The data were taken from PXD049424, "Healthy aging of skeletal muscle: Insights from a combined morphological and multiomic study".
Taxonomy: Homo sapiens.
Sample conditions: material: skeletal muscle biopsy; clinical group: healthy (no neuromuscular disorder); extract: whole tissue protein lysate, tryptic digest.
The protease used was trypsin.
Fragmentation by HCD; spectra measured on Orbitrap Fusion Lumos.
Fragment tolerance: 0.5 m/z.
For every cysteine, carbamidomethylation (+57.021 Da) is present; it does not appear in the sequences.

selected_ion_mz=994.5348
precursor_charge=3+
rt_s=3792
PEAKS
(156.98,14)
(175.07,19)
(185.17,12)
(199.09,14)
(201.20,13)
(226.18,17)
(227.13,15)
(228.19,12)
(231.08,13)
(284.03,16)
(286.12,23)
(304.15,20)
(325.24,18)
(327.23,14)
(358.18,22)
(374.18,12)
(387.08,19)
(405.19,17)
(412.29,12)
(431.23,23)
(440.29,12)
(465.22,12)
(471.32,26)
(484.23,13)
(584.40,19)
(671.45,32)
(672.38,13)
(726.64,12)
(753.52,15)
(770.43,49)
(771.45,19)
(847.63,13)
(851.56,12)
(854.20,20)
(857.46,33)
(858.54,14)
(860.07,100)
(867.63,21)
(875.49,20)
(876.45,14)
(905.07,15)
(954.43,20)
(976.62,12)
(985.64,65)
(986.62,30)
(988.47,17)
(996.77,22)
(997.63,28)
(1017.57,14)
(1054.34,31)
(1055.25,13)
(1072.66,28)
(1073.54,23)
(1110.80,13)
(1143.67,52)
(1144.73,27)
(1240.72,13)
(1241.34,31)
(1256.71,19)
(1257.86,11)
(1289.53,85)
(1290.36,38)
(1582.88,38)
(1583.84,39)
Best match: SSETPPYLLSPVKPQTLASGASPEINAVK [0.99]
PTMs: none | Chemical formula: C133H217N33O44 | Mass error: +2.3 ppm | Intensity explained: 62% | Cleavages seen: 16 of 28 | Order taken from the database: P6-Y7, P11-K13, P14-T16, G20-A21, P23-I25, N26-K29
Peak assignments:
| m/z | ion |
|---|---|
| 860.07 | y25^3+ |
| 1289.53 | y25^2+ |
| 985.64 | y10 |
| 1143.67 | y12 |
| 770.43 | y7 |
| 1583.84 | y16 isotope |
| 1582.88 | y16 |
| 857.46 | y8 |
| 1054.34 | y21^2+ |
| 986.62 | y10 isotope |
| 997.63 | y20^2+ |
| 1072.66 | y11 |
| 1144.73 | y12 isotope |
| 431.23 | y4 |
| 1073.54 | y11 isotope |
| 286.12 | b3-18 |
| 304.15 | b3 |
| 954.43 | y19^2+ |
| 875.49 | b8 |
| 771.45 | y7 isotope |
| 1256.71 | y13 |
| 175.07 | b2 |
| 405.19 | b4 |
| 988.47 | b9 |
| 753.52 | y7-17 |
| 876.45 | b8 isotope |
| 858.54 | y8 isotope |
| 1240.72 | y24^2+ |
| 1110.80 | y22^2+ |
| 484.23 | b5-18 |
| 1257.86 | y13 isotope |